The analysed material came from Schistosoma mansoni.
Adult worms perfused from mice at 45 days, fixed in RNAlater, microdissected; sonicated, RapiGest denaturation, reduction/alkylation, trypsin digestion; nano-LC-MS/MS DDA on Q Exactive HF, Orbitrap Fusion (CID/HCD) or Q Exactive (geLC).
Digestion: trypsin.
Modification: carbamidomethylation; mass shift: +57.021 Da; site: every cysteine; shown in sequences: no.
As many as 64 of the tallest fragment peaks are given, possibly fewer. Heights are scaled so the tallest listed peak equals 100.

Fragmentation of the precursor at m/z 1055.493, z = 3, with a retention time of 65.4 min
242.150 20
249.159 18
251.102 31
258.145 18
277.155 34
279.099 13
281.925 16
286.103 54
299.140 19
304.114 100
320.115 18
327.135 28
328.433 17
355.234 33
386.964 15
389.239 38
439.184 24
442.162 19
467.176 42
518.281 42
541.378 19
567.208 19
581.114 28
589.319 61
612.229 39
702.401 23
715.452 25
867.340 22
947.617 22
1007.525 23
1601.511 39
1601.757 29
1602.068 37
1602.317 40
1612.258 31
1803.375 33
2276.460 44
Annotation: y2-H2O 258.15; b3-H2O 286.10; b3 304.11; y3 389.24; a4 439.18; int(DYY) 442.16; b4 467.18; y4 518.28; y5 589.32; b5-H2O 612.23; y6 702.40
What it could be:
  STDYYVLTYDEGNRDEVDANAALAELEK 0.60
Measured neutral mass: 3163.457 Da